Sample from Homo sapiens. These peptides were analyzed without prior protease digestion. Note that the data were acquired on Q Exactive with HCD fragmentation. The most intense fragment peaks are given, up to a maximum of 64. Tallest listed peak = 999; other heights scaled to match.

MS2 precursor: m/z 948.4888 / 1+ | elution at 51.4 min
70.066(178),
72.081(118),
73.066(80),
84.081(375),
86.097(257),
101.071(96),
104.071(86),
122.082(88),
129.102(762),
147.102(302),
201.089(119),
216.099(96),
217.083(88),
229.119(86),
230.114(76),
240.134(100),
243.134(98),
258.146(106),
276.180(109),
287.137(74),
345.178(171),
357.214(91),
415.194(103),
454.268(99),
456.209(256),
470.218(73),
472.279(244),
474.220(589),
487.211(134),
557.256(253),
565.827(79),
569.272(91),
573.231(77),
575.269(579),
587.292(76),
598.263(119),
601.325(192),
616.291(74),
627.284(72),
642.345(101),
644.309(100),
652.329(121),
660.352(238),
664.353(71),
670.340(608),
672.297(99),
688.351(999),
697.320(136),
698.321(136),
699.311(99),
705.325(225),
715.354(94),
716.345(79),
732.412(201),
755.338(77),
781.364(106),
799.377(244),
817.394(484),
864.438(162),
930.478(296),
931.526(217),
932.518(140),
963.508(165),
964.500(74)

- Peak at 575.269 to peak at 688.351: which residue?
  For a gap of 113.082, the match is leucine or isoleucine (L/I), with residue mass 113.084.

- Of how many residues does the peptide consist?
  8 residues in total.

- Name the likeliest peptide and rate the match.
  {"SEKETIEL": 0.99}

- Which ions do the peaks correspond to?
  m/z 732.412: y6
m/z 217.083: b2 +SE
m/z 345.178: b3 +K
m/z 474.220: b4 +E
m/z 575.269: b5 +T
m/z 688.351: b6 +I
m/z 817.394: b7 +E
m/z 243.134: y2-H2O
m/z 456.209: b4-H2O
m/z 557.256: b5-H2O
m/z 670.340: b6-H2O
m/z 799.377: b7-H2O
m/z 660.352: a6
m/z 930.478: precursor-H2O
m/z 240.134: internal-EK-H2O
m/z 258.146: internal-EK
m/z 472.279: internal-KETI
m/z 84.081: immonium K-NH3
m/z 86.097: immonium L/I